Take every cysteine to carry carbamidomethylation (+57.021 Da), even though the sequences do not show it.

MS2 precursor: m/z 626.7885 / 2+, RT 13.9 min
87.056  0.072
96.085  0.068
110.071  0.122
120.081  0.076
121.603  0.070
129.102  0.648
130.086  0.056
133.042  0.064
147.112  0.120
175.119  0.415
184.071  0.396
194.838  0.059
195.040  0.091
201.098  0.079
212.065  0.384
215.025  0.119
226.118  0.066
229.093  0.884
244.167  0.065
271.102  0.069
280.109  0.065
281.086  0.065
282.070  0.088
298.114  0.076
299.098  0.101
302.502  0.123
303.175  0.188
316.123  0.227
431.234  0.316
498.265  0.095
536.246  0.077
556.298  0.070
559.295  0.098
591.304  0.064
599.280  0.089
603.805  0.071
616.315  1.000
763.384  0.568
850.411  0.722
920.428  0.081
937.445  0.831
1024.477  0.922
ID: NNSSSFGQQQR
Probability: 0.99
Chemical formula: C49H77N19O20
Error: +2.6 ppm
Share of listed intensity explained: 72%
Bonds covered: 9 of 10
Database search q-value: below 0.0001
Neutral mass: 1251.562 Da
Order not shown by the fragments: none
What each peak is:
175.119: y1
303.175: y2
431.234: y3
559.295: y4
616.315: y5
763.384: y6
850.411: y7
937.445: y8
1024.477: y9
229.093: b2
316.123: b3
599.280: y5-NH3
920.428: y8-NH3
212.065: b2-NH3
298.114: b3-H2O
299.098: b3-NH3
87.056: a1
201.098: a2
120.081: immonium F

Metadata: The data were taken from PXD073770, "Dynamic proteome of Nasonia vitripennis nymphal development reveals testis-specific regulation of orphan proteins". The sample originates from Nasonia vitripennis. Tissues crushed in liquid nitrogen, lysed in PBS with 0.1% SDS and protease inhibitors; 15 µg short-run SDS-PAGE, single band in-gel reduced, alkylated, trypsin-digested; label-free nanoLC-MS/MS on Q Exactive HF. The proteins had been digested by trypsin. Recorded on Q Exactive HF.